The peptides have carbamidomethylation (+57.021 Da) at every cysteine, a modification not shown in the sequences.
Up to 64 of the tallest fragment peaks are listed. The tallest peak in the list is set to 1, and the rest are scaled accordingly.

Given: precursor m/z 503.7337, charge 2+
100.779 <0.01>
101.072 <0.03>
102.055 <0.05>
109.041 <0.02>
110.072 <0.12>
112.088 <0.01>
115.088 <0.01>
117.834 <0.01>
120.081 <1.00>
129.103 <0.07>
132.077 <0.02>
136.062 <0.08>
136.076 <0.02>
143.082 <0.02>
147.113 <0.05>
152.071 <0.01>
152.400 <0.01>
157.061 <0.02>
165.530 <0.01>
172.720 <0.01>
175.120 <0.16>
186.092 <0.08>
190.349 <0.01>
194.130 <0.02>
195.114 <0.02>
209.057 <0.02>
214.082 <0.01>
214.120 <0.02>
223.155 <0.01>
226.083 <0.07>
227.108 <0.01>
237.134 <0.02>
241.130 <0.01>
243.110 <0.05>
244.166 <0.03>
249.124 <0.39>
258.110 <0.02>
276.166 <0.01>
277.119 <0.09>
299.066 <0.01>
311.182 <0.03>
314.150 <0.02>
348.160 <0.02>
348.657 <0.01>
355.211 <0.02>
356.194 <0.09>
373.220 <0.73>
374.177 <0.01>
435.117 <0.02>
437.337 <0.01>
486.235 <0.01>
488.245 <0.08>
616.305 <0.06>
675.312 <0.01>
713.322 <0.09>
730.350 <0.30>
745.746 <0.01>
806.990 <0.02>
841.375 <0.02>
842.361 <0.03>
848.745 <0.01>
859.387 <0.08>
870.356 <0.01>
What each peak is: 101.072 [immonium Q]; 102.055 [immonium E]; 112.088 [immonium R-NH3]; 120.081 [immonium F]; 175.120 [y1]; 243.110 [internal-NQ]; 249.124 [a2]; 276.166 [y2]; 277.119 [b2]; 355.211 [y3-H2O]; 356.194 [y3-NH3]; 373.220 [y3]; 488.245 [y4]; 616.305 [y5]; 713.322 [y6-NH3]; 730.350 [y6]; 841.375 [y7-H2O]; 842.361 [y7-NH3]; 859.387 [y7]
Top hit: FENQDPTR
Match confidence: very strong
Elemental formula: C42H63N13O16
Error: +1.3 ppm
Matched intensity: 76%
Bonds covered: 7 of 7
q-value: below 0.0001
Protein match: Protein arginine N-methyltransferase 1 (prm-1, Q7SD47)
Residues: 328-335
Taxon: Neurospora crassa
Observed mass: 1005.453 Da

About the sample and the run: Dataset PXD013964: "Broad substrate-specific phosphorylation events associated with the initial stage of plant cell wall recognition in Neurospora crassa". Source species: Neurospora crassa. Experimental condition: strain: FGSC 2489; genotype: wild type; medium: Vogel's salts, pre-grown on 2% sucrose; treatment: cellobiose; dose: 0.5%; time: 2 minute. Cleavage enzyme: trypsin. What were the spectra measured on? Q Exactive.